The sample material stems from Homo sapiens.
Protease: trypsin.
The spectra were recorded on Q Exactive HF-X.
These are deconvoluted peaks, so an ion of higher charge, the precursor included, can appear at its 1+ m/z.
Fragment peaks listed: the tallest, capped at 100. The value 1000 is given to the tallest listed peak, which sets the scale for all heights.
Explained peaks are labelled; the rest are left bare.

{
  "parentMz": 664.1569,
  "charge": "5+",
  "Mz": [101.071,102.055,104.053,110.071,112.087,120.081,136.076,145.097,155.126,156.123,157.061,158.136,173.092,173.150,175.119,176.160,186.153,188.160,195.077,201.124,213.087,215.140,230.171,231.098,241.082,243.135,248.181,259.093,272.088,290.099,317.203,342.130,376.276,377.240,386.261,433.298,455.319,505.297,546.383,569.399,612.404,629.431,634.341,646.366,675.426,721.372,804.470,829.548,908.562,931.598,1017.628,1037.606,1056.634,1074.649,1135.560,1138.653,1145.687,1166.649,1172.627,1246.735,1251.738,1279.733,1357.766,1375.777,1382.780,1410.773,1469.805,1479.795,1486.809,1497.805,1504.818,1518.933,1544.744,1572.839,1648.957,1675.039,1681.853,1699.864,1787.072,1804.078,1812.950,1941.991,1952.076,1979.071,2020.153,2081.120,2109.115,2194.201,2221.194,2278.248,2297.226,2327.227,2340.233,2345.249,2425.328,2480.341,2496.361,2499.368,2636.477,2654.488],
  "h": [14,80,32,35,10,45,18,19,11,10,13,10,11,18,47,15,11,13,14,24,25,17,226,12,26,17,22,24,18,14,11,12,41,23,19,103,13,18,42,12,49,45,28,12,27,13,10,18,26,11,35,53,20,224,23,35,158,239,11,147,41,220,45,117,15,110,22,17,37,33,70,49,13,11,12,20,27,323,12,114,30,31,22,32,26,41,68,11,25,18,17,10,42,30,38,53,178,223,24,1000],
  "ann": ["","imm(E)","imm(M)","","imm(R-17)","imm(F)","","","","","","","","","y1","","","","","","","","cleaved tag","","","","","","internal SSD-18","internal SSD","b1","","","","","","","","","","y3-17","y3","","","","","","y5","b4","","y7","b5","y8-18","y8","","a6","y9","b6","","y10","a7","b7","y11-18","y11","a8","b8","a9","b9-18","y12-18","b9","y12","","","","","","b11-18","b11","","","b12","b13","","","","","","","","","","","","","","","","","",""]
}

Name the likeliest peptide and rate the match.
[TMT6plex]-SFSK[TMT6plex]EELMSSDLEETAGSTSIPK[TMT6plex]R
Confidence: 0.99

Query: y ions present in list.
y1, y3, y5, y7, y8, y9, y10, y11 and y12.